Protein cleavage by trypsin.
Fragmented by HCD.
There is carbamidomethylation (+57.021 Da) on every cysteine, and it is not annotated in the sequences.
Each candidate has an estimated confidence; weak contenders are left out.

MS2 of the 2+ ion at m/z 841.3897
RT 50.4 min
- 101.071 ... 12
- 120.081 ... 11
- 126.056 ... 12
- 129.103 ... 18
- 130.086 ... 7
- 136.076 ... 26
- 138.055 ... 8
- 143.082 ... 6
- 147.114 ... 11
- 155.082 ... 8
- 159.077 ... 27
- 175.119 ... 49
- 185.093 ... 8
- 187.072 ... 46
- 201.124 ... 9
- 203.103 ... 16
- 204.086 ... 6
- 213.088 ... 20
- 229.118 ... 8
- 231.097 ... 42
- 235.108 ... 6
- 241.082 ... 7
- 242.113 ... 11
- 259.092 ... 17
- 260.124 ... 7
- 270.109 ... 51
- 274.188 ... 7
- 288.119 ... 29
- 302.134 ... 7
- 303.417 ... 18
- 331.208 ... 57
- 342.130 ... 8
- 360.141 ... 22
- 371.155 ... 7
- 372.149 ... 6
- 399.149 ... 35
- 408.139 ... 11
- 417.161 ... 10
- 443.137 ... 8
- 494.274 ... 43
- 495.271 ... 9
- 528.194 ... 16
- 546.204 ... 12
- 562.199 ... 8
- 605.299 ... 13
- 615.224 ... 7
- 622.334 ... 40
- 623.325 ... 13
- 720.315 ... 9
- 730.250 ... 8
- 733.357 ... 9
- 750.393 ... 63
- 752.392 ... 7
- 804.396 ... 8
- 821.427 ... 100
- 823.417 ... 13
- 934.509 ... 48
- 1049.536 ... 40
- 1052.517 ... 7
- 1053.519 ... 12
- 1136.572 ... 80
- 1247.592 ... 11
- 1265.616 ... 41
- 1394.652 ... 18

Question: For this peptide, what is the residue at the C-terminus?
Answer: Arginine, written R.

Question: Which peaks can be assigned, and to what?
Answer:
101.07: immonium Q
136.08: immonium Y
159.08: a2
175.12: y1
187.07: b2
201.12: int(DL-CO)
203.10: int(TE-CO)
213.09: int(TE-H2O)
229.12: int(DL)
231.10: int(TE)
241.08: int(EE-H2O)
259.09: int(EE)
260.12: a3
270.11: b3-H2O
274.19: y2
288.12: b3
302.13: int(ATE)
331.21: y3
342.13: int(TEE-H2O)
360.14: int(TEE)
399.15: b4-H2O
417.16: b4
494.27: y4
528.19: b5-H2O
546.20: b5
605.30: y5-NH3
615.22: b6-H2O
622.33: y5
730.25: b7-H2O
733.36: y6-NH3
750.39: y6
804.40: y7-NH3
821.43: y7
934.51: y8
1049.54: y9
1136.57: y10
1247.59: y11-H2O
1265.62: y11
1394.65: y12

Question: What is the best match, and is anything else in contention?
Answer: DATEESDLAQQYGVR, probability 0.99

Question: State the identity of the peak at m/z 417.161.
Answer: What appears at m/z 417.161 is b4, namely the first 4 residues (DATE), charge 1+.

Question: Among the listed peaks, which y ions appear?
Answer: y1, y2, y3, y4, y5, y6, y7, y8, y9, y10, y11 and y12.

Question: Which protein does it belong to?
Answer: Protein disulfide-isomerase (P4HB, P07237, Homo sapiens), residues 83 to 97; the same sequence is also encoded elsewhere (other genes: 1).